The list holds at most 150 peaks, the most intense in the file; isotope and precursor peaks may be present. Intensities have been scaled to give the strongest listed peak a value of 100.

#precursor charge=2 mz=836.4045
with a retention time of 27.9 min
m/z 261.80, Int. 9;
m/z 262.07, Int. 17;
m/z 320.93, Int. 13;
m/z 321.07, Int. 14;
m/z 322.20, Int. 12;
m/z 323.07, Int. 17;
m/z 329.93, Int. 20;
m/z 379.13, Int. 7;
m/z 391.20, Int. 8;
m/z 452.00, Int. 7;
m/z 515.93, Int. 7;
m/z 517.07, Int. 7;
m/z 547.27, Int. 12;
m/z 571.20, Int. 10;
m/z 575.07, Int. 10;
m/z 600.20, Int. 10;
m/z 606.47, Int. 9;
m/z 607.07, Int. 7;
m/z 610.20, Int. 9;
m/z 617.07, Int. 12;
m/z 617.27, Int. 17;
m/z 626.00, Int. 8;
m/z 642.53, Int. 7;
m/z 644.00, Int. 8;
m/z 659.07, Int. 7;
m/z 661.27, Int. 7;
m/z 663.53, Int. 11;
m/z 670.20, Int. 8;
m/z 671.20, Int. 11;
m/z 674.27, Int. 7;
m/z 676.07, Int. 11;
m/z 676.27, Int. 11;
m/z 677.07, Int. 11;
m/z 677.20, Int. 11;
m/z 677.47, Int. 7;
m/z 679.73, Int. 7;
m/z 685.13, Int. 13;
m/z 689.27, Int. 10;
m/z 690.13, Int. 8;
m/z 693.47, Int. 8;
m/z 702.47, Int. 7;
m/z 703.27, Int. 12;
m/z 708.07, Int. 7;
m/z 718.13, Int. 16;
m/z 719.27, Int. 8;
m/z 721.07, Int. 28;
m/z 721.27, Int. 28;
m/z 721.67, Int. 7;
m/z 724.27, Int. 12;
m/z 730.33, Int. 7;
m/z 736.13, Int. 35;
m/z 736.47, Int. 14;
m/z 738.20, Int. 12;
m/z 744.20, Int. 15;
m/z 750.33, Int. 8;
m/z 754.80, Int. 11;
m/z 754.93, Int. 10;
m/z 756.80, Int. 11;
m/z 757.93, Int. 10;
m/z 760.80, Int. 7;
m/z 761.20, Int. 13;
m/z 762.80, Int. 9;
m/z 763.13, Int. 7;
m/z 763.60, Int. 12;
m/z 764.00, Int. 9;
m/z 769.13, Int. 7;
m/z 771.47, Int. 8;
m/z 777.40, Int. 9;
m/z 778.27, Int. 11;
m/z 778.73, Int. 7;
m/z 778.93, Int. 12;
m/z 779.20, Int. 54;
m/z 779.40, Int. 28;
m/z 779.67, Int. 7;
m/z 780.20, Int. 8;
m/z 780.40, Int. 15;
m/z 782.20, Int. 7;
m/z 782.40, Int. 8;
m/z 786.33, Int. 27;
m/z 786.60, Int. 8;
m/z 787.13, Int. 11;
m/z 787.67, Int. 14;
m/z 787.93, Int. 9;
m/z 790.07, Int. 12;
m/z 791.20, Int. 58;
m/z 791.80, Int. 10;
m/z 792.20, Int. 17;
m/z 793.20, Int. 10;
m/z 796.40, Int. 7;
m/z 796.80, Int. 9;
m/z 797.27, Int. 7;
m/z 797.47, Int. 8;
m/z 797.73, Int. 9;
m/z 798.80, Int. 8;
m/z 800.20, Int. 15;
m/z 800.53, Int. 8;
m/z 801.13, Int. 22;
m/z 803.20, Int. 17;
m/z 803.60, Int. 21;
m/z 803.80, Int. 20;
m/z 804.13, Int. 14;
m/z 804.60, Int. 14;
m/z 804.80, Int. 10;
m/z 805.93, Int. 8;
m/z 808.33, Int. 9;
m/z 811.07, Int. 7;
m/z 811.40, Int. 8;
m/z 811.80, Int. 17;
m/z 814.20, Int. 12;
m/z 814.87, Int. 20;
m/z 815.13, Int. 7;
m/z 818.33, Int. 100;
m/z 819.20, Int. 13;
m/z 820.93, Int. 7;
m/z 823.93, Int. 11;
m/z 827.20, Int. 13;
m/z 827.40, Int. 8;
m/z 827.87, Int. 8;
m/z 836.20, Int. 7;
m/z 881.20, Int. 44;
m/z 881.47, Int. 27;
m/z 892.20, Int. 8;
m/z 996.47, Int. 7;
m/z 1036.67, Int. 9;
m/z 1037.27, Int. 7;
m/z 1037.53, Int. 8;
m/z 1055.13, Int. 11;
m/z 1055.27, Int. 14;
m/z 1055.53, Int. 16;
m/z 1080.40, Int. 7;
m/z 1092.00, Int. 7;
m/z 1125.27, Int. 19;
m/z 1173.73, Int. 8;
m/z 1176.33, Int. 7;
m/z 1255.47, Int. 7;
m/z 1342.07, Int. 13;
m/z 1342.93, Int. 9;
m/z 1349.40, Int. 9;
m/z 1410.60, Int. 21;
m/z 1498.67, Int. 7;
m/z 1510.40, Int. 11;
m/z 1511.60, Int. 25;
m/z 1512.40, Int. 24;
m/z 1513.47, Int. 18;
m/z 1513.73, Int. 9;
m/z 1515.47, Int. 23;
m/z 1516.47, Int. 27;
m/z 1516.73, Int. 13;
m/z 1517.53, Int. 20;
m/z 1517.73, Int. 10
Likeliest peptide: [+304.2071]-K[+114.0317]EDTYPEESR
Confidence: 40%
Other candidates: nothing close
Precursor neutral mass: 1670.794 Da
Explained peaks:
262.07 → y2
391.20 → y3
547.27 → b1
617.27 → y5
676.07 → b2
791.20 → b3
827.20 → precursor-H2O++
881.20 → y7
892.20 → b4
996.47 → y8
1037.27 → b5-H2O
1055.53 → b5
1125.27 → y9
1410.60 → b8

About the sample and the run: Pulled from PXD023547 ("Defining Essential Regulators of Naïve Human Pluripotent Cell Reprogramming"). The sample derives from Homo sapiens. Recorded for this sample: material: pluripotent stem cell chromatin; extract: anti-PCGF3+5 chromatin immunoprecipitation (RIME). Proteolysis was carried out with trypsin. Instrument: Orbitrap Fusion Lumos, CID. Fragment masses are of low resolution, good to about 0.5 m/z.